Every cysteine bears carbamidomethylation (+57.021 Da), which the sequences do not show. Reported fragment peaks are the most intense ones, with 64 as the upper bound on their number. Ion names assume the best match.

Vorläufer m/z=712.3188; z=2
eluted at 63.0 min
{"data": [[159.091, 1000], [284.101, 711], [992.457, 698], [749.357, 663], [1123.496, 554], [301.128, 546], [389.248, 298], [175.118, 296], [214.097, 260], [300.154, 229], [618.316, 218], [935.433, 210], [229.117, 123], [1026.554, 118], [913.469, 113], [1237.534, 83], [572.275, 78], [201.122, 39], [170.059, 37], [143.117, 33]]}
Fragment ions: 175.118 = y(1)+ +R, 389.248 = y(3)+ +TL, 618.316 = y(5)+ +ND, 749.357 = y(6)+ +M, 935.433 = y(7)+ +W, 992.457 = y(8)+ +G, 1123.496 = y(9)+ +M, 1237.534 = y(10)+ +N, 301.128 = b(2)+ +WN, 284.101 = b(2)-NH3+, 159.091 = immonium W
Assignment: WNMGWMNDTLR (prob. 0.99)
Cleavages seen: 8 of 10
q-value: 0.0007
Residues the ladder does not order: N7-D8, T9-L10

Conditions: Sample conditions: organism: Homo sapiens; material: dental calculus (archaeological); extract: SP3 protein extraction, trypsin digest. The enzyme used for digestion was trypsin. Instrument: Q Exactive.